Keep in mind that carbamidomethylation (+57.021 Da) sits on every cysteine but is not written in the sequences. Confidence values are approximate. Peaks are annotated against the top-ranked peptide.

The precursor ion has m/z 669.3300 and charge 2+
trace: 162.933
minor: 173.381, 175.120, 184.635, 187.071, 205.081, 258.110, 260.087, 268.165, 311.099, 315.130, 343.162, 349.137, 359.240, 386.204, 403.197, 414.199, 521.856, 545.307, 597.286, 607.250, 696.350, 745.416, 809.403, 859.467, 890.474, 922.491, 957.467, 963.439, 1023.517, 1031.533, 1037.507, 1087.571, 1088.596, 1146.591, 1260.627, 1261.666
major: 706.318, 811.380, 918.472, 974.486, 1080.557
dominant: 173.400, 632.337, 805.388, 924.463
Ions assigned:
- y1, 175.120
- y5, 597.286
- y6, 696.350
- y7, 811.380
- y8, 924.463
- y9, 1023.517
- y10, 1080.557
- b2, 187.071
- b3, 258.110
- b4, 315.130
- b5, 414.199
- a5, 386.204
Peptide: DAAGVLDVMAGYR (confidence 0.99)
Theoretical neutral mass: 1336.6445 Da | Bonds covered: 8 of 12 | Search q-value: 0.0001 | Protein: 6-aminohexanoate-cyclic-dimer hydrolase (nylA1, A0A0D8FVF4) | Species: Ferrimicrobium acidiphilum | Measured neutral mass: 1336.645 Da

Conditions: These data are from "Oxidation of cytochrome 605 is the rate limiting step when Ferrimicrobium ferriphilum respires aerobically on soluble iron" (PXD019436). The sample is from Ferrimicrobium acidiphilum DSM 19497. Sample details: run type: fraction series; strain: DSM 19497; material: cells; fraction: basic reverse phase fraction 10. The protease used was trypsin. Fragmentation was carried out by HCD, with Orbitrap Fusion as the instrument.